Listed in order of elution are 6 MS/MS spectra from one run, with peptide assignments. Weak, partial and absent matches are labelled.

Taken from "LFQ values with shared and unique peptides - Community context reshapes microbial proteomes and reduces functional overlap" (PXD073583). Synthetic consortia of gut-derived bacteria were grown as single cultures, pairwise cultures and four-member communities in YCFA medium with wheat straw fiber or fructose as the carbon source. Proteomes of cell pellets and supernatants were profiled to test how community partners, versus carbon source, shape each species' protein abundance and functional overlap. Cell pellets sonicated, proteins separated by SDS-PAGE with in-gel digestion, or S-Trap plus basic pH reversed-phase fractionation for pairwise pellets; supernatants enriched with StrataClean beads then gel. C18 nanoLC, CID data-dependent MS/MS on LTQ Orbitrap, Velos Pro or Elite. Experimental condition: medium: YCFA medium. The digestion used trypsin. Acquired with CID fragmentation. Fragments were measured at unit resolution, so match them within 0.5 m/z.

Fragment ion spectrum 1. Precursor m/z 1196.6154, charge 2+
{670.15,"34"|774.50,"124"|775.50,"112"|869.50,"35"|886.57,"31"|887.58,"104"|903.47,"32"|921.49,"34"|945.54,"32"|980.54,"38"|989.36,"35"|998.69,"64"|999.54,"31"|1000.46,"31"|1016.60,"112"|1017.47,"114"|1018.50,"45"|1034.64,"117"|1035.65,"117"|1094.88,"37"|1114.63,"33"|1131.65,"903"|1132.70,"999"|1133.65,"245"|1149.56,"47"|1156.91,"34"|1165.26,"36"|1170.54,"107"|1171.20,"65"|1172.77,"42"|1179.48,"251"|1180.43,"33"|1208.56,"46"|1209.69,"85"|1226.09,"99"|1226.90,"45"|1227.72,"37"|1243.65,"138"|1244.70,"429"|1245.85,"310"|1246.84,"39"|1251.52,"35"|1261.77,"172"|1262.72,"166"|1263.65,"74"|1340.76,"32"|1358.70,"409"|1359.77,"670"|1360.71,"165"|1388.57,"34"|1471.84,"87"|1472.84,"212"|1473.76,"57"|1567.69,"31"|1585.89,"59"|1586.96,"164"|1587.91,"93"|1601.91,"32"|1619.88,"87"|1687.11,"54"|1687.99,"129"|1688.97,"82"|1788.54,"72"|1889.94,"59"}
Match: ELSSSTTTNINLPFITATAEGPK
Reliability: fairly high, 90%
Bond coverage: 7 of 22
Neutral mass: 2391.216 Da
Identified fragments:
{670.15,"34" unassigned|774.50,"124" y8|775.50,"112" unassigned|869.50,"35" y9-H2O|886.57,"31" unassigned|887.58,"104" y9|903.47,"32" b9-H2O|921.49,"34" b9|945.54,"32" unassigned|980.54,"38" unassigned|989.36,"35" unassigned|998.69,"64" unassigned|999.54,"31" unassigned|1000.46,"31" unassigned|1016.60,"112" b10-H2O or y10-H2O|1017.47,"114" b10-NH3|1018.50,"45" b10-NH3 iso1|1034.64,"117" y10 or b10|1035.65,"117" unassigned|1094.88,"37" unassigned|1114.63,"33" y11-NH3|1131.65,"903" y11|1132.70,"999" unassigned|1133.65,"245" unassigned|1149.56,"47" unassigned|1156.91,"34" unassigned|1165.26,"36" unassigned|1170.54,"107" unassigned|1171.20,"65" unassigned|1172.77,"42" unassigned|1179.48,"251" unassigned|1180.43,"33" unassigned|1208.56,"46" unassigned|1209.69,"85" unassigned|1226.09,"99" unassigned|1226.90,"45" unassigned|1227.72,"37" unassigned|1243.65,"138" b12-H2O|1244.70,"429" y12|1245.85,"310" y12 iso1|1246.84,"39" unassigned|1251.52,"35" unassigned|1261.77,"172" b12|1262.72,"166" b12 iso1|1263.65,"74" unassigned|1340.76,"32" unassigned|1358.70,"409" y13 or b13|1359.77,"670" unassigned|1360.71,"165" unassigned|1388.57,"34" unassigned|1471.84,"87" y14|1472.84,"212" unassigned|1473.76,"57" unassigned|1567.69,"31" unassigned|1585.89,"59" y15|1586.96,"164" unassigned|1587.91,"93" unassigned|1601.91,"32" b15-NH3|1619.88,"87" unassigned|1687.11,"54" y16|1687.99,"129" unassigned|1688.97,"82" unassigned|1788.54,"72" unassigned|1889.94,"59" unassigned}

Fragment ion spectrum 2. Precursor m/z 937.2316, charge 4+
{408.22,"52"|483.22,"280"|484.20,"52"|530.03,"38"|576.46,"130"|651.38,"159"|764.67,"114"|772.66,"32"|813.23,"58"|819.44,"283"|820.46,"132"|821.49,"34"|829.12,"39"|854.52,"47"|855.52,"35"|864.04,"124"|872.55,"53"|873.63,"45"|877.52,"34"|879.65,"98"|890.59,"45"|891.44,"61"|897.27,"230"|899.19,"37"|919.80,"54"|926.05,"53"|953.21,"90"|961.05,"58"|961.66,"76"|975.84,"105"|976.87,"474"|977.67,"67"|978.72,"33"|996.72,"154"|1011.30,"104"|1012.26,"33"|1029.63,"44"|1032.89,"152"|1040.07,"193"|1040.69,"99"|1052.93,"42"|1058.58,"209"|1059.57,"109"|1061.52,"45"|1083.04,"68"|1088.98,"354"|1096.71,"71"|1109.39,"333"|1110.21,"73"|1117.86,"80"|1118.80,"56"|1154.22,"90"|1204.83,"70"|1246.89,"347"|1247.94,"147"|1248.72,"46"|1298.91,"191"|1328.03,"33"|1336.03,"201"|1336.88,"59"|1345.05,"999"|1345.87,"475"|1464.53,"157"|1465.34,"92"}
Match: SALQNATSVASSFLTTEAAVATIKEPVPAAPAPAPGM[Oxidation]Y
Reliability: fairly high, 90%
Bond coverage: 11 of 37
Neutral mass: 3744.897 Da
Identified fragments:
{408.22,"52" unassigned|483.22,"280" y4|484.20,"52" y4 iso1|530.03,"38" unassigned|576.46,"130" unassigned|651.38,"159" y6|764.67,"114" unassigned|772.66,"32" unassigned|813.23,"58" y16(2+)|819.44,"283" y8|820.46,"132" y8 iso1|821.49,"34" unassigned|829.12,"39" unassigned|854.52,"47" b9-H2O|855.52,"35" unassigned|864.04,"124" unassigned|872.55,"53" b9|873.63,"45" unassigned|877.52,"34" unassigned|879.65,"98" unassigned|890.59,"45" unassigned|891.44,"61" unassigned|897.27,"230" unassigned|899.19,"37" y18(2+)|919.80,"54" unassigned|926.05,"53" b19(2+)|953.21,"90" unassigned|961.05,"58" unassigned|961.66,"76" y10|975.84,"105" b20(2+)|976.87,"474" unassigned|977.67,"67" unassigned|978.72,"33" unassigned|996.72,"154" unassigned|1011.30,"104" b21(2+)|1012.26,"33" unassigned|1029.63,"44" unassigned|1032.89,"152" unassigned|1040.07,"193" unassigned|1040.69,"99" y11-H2O|1052.93,"42" unassigned|1058.58,"209" y11|1059.57,"109" y11 iso1|1061.52,"45" b22(2+)|1083.04,"68" unassigned|1088.98,"354" unassigned|1096.71,"71" unassigned|1109.39,"333" b23-H2O(2+)|1110.21,"73" unassigned|1117.86,"80" unassigned|1118.80,"56" unassigned|1154.22,"90" unassigned|1204.83,"70" unassigned|1246.89,"347" b25(2+)|1247.94,"147" unassigned|1248.72,"46" unassigned|1298.91,"191" unassigned|1328.03,"33" unassigned|1336.03,"201" b27-H2O(2+)|1336.88,"59" unassigned|1345.05,"999" b27(2+)|1345.87,"475" unassigned|1464.53,"157" b30(2+)|1465.34,"92" unassigned}

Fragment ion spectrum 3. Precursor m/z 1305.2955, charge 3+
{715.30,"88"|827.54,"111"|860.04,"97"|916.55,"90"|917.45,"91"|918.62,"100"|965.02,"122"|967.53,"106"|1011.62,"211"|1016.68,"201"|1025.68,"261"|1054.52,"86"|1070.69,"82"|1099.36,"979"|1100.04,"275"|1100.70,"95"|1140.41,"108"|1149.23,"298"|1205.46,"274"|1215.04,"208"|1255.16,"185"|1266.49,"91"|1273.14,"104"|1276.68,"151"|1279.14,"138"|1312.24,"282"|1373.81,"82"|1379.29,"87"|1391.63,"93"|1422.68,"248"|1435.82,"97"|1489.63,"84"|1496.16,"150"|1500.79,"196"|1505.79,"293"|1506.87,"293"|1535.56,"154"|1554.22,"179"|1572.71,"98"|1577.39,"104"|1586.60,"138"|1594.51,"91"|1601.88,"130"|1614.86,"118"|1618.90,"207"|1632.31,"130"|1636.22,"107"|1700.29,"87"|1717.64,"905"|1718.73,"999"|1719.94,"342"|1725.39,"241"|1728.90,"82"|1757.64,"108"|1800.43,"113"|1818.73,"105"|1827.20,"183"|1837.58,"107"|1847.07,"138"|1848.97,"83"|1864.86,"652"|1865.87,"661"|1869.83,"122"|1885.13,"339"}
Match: VSSIEQAIDEGYNVIVM[Oxidation]PGYAFAEAVVETAGDNPDVK
Reliability: low, 60%
Competing matches: another sequence or form (low, 40%)
Neutral mass: 3912.865 Da
Identified fragments:
{715.30,"88" b7|827.54,"111" unassigned|860.04,"97" unassigned|916.55,"90" y9|917.45,"91" unassigned|918.62,"100" unassigned|965.02,"122" unassigned|967.53,"106" unassigned|1011.62,"211" unassigned|1016.68,"201" unassigned|1025.68,"261" y20(2+)|1054.52,"86" b10-H2O|1070.69,"82" unassigned|1099.36,"979" y21(2+)|1100.04,"275" unassigned|1100.70,"95" unassigned|1140.41,"108" unassigned|1149.23,"298" unassigned|1205.46,"274" y23(2+)|1215.04,"208" unassigned|1255.16,"185" unassigned|1266.49,"91" unassigned|1273.14,"104" unassigned|1276.68,"151" unassigned|1279.14,"138" unassigned|1312.24,"282" unassigned|1373.81,"82" unassigned|1379.29,"87" unassigned|1391.63,"93" unassigned|1422.68,"248" unassigned|1435.82,"97" unassigned|1489.63,"84" unassigned|1496.16,"150" unassigned|1500.79,"196" unassigned|1505.79,"293" b14|1506.87,"293" b14 iso1|1535.56,"154" unassigned|1554.22,"179" unassigned|1572.71,"98" unassigned|1577.39,"104" unassigned|1586.60,"138" unassigned|1594.51,"91" unassigned|1601.88,"130" b15-NH3|1614.86,"118" unassigned|1618.90,"207" b15|1632.31,"130" unassigned|1636.22,"107" y31(2+)|1700.29,"87" y32(2+)|1717.64,"905" b16|1718.73,"999" b16 iso1|1719.94,"342" unassigned|1725.39,"241" unassigned|1728.90,"82" b33(2+)|1757.64,"108" unassigned|1800.43,"113" unassigned|1818.73,"105" unassigned|1827.20,"183" unassigned|1837.58,"107" unassigned|1847.07,"138" unassigned|1848.97,"83" unassigned|1864.86,"652" b17 or y35(2+)|1865.87,"661" unassigned|1869.83,"122" unassigned|1885.13,"339" unassigned}

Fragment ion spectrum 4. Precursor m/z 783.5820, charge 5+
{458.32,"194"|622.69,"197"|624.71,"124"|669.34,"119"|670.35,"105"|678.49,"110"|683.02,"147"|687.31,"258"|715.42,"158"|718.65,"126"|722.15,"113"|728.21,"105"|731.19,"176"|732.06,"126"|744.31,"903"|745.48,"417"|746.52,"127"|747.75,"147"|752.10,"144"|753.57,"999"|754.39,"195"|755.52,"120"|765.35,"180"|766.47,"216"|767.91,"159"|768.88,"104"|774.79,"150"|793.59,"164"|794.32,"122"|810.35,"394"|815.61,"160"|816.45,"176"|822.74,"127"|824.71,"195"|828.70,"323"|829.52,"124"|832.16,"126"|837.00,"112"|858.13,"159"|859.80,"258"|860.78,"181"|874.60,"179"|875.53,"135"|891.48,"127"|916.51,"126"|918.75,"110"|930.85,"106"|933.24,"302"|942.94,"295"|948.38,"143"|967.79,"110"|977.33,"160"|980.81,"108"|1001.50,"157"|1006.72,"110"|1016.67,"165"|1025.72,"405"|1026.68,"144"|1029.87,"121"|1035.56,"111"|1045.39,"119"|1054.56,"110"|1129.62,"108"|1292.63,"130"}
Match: VSSIEQAIDEGYNVIVM[Oxidation]PGYAFAEAVVETAGDNPDVK
Reliability: fairly high, 90%
Bond coverage: 13 of 36
Neutral mass: 3912.874 Da
Identified fragments:
{458.32,"194" y4|622.69,"197" unassigned|624.71,"124" unassigned|669.34,"119" y6-H2O|670.35,"105" unassigned|678.49,"110" unassigned|683.02,"147" unassigned|687.31,"258" y6|715.42,"158" b7|718.65,"126" unassigned|722.15,"113" unassigned|728.21,"105" unassigned|731.19,"176" unassigned|732.06,"126" unassigned|744.31,"903" y7|745.48,"417" y7 iso1|746.52,"127" unassigned|747.75,"147" unassigned|752.10,"144" unassigned|753.57,"999" b14(2+)|754.39,"195" unassigned|755.52,"120" unassigned|765.35,"180" unassigned|766.47,"216" unassigned|767.91,"159" unassigned|768.88,"104" unassigned|774.79,"150" unassigned|793.59,"164" unassigned|794.32,"122" unassigned|810.35,"394" b8-H2O or b15(2+)|815.61,"160" y8|816.45,"176" unassigned|822.74,"127" unassigned|824.71,"195" unassigned|828.70,"323" b8|829.52,"124" b8 iso1|832.16,"126" unassigned|837.00,"112" unassigned|858.13,"159" unassigned|859.80,"258" unassigned|860.78,"181" unassigned|874.60,"179" unassigned|875.53,"135" unassigned|891.48,"127" unassigned|916.51,"126" y9|918.75,"110" unassigned|930.85,"106" unassigned|933.24,"302" b17(2+)|942.94,"295" unassigned|948.38,"143" unassigned|967.79,"110" unassigned|977.33,"160" y19(2+)|980.81,"108" unassigned|1001.50,"157" unassigned|1006.72,"110" unassigned|1016.67,"165" unassigned|1025.72,"405" y20(2+)|1026.68,"144" unassigned|1029.87,"121" unassigned|1035.56,"111" unassigned|1045.39,"119" y10|1054.56,"110" b10-H2O|1129.62,"108" b11|1292.63,"130" b12}

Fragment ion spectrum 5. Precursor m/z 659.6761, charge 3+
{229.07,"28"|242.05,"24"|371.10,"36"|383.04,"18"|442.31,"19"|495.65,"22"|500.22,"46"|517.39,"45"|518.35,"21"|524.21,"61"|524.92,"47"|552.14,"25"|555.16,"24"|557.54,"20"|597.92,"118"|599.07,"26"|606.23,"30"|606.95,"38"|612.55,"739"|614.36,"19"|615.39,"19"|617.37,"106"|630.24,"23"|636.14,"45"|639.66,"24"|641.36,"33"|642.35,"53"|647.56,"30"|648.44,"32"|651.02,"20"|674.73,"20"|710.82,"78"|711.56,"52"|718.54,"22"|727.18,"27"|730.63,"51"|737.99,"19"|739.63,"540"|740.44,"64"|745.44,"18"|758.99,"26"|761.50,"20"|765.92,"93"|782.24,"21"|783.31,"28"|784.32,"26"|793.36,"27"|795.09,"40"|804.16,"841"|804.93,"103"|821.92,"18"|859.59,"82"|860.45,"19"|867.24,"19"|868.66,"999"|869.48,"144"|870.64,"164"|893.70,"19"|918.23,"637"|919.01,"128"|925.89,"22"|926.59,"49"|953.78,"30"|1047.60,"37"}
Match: AAVEEGIIFGGGSAYIHASK
Reliability: high, 99%
Bond coverage: 9 of 19
Neutral mass: 1976.006 Da
Identified fragments:
{229.07,"28" unassigned|242.05,"24" b3|371.10,"36" b4|383.04,"18" unassigned|442.31,"19" unassigned|495.65,"22" unassigned|500.22,"46" b5|517.39,"45" unassigned|518.35,"21" unassigned|524.21,"61" y11(2+)|524.92,"47" unassigned|552.14,"25" unassigned|555.16,"24" unassigned|557.54,"20" unassigned|597.92,"118" y12(2+)|599.07,"26" unassigned|606.23,"30" unassigned|606.95,"38" unassigned|612.55,"739" y18(3+)|614.36,"19" unassigned|615.39,"19" unassigned|617.37,"106" unassigned|630.24,"23" unassigned|636.14,"45" unassigned|639.66,"24" unassigned|641.36,"33" unassigned|642.35,"53" unassigned|647.56,"30" unassigned|648.44,"32" unassigned|651.02,"20" unassigned|674.73,"20" unassigned|710.82,"78" y14(2+)|711.56,"52" unassigned|718.54,"22" y6|727.18,"27" unassigned|730.63,"51" unassigned|737.99,"19" unassigned|739.63,"540" y15(2+)|740.44,"64" unassigned|745.44,"18" unassigned|758.99,"26" unassigned|761.50,"20" unassigned|765.92,"93" unassigned|782.24,"21" unassigned|783.31,"28" b8|784.32,"26" unassigned|793.36,"27" unassigned|795.09,"40" unassigned|804.16,"841" y16(2+)|804.93,"103" unassigned|821.92,"18" unassigned|859.59,"82" y17-H2O(2+) or y8-NH3|860.45,"19" unassigned|867.24,"19" unassigned|868.66,"999" y17(2+)|869.48,"144" unassigned|870.64,"164" unassigned|893.70,"19" unassigned|918.23,"637" y18(2+)|919.01,"128" unassigned|925.89,"22" unassigned|926.59,"49" unassigned|953.78,"30" y19(2+)|1047.60,"37" y11}

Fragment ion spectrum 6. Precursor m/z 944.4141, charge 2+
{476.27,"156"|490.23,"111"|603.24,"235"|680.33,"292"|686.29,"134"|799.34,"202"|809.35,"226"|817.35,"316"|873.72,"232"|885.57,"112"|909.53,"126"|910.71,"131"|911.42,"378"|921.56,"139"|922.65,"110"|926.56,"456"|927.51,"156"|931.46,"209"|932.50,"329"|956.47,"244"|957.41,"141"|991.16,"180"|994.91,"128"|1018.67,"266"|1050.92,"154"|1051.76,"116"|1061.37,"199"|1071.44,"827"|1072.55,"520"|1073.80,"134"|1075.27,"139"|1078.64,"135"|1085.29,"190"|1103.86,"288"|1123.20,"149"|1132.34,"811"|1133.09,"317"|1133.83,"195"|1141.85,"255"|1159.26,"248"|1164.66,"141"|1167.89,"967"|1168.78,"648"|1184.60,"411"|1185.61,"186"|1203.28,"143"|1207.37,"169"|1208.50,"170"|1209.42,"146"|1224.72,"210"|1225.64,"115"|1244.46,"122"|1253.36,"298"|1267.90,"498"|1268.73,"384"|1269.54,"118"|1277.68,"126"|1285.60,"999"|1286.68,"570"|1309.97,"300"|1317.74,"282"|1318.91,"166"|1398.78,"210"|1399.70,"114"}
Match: MDDQITLDFEGFVDDK
Reliability: fairly high, 90%
Bond coverage: 8 of 15
Neutral mass: 1886.814 Da
Identified fragments:
{476.27,"156" y4|490.23,"111" b4|603.24,"235" b5|680.33,"292" y6|686.29,"134" b6-H2O|799.34,"202" b7-H2O|809.35,"226" y7|817.35,"316" b7|873.72,"232" unassigned|885.57,"112" unassigned|909.53,"126" unassigned|910.71,"131" unassigned|911.42,"378" unassigned|921.56,"139" unassigned|922.65,"110" unassigned|926.56,"456" unassigned|927.51,"156" unassigned|931.46,"209" unassigned|932.50,"329" b8|956.47,"244" y8|957.41,"141" y8 iso1|991.16,"180" unassigned|994.91,"128" unassigned|1018.67,"266" unassigned|1050.92,"154" unassigned|1051.76,"116" unassigned|1061.37,"199" b9-H2O|1071.44,"827" y9|1072.55,"520" y9 iso1|1073.80,"134" unassigned|1075.27,"139" unassigned|1078.64,"135" unassigned|1085.29,"190" unassigned|1103.86,"288" unassigned|1123.20,"149" unassigned|1132.34,"811" unassigned|1133.09,"317" unassigned|1133.83,"195" unassigned|1141.85,"255" unassigned|1159.26,"248" unassigned|1164.66,"141" unassigned|1167.89,"967" unassigned|1168.78,"648" unassigned|1184.60,"411" y10|1185.61,"186" y10 iso1|1203.28,"143" unassigned|1207.37,"169" unassigned|1208.50,"170" b10|1209.42,"146" b10 iso1|1224.72,"210" unassigned|1225.64,"115" unassigned|1244.46,"122" unassigned|1253.36,"298" unassigned|1267.90,"498" unassigned|1268.73,"384" unassigned|1269.54,"118" unassigned|1277.68,"126" unassigned|1285.60,"999" y11|1286.68,"570" y11 iso1|1309.97,"300" unassigned|1317.74,"282" unassigned|1318.91,"166" unassigned|1398.78,"210" y12|1399.70,"114" y12 iso1}